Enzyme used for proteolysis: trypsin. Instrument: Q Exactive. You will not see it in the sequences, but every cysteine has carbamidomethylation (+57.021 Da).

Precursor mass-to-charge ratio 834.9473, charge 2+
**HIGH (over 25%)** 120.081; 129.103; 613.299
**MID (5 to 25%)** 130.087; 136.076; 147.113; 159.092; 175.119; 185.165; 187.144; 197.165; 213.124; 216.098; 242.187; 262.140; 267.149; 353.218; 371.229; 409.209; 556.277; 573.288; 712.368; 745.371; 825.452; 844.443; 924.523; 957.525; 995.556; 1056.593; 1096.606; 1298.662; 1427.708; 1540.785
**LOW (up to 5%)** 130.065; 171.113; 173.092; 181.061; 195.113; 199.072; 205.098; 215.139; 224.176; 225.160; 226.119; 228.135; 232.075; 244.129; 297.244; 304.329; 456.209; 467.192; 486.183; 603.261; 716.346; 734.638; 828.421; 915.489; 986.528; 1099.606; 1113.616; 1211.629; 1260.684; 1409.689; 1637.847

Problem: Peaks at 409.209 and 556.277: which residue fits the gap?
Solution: The gap is 147.068, which matches phenylalanine (F), residue mass 147.068.

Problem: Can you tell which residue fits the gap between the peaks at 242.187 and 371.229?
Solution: A residue mass of 129.043, that of glutamate (E), matches the observed gap of 129.042.

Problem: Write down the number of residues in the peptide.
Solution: Its length is 15 residues.

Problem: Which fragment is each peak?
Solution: 147.11 = y1; 262.14 = y2; 409.21 = y3; 556.28 = y4; 613.30 = y5; 712.37 = y6; 825.45 = y7; 924.52 = y8; 995.56 = y9; 1096.61 = y10; 1211.63 = y11; 1298.66 = y12; 1427.71 = y13; 1540.79 = y14; 242.19 = b2; 371.23 = b3; 573.29 = b5; 745.37 = b7; 844.44 = b8; 957.53 = b9; 1056.59 = b10; 1113.62 = b11; 1260.68 = b12; 129.10 = y1-H2O; 130.09 = y1-NH3; 244.13 = y2-H2O; 1409.69 = y13-H2O; 224.18 = b2-H2O; 225.16 = b2-NH3; 353.22 = b3-H2O; 171.11 = int. AV; 173.09 = int. TA; 205.10 = int. GF; 467.19 = int. GFFD; 120.08 = imm F

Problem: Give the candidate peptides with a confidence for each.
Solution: {"KLESDTAVIVGFFDK": "99%"}

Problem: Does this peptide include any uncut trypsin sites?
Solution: It contains 1, located after K1.

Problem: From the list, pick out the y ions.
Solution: y1, y2, y3, y4, y5, y6, y7, y8, y9, y10, y11, y12, y13 and y14.

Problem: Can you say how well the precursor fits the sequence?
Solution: The mass error is +1.8 ppm, as the calculated m/z is 834.9458.

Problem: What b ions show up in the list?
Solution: b2, b3, b5, b7, b8, b9, b10, b11 and b12.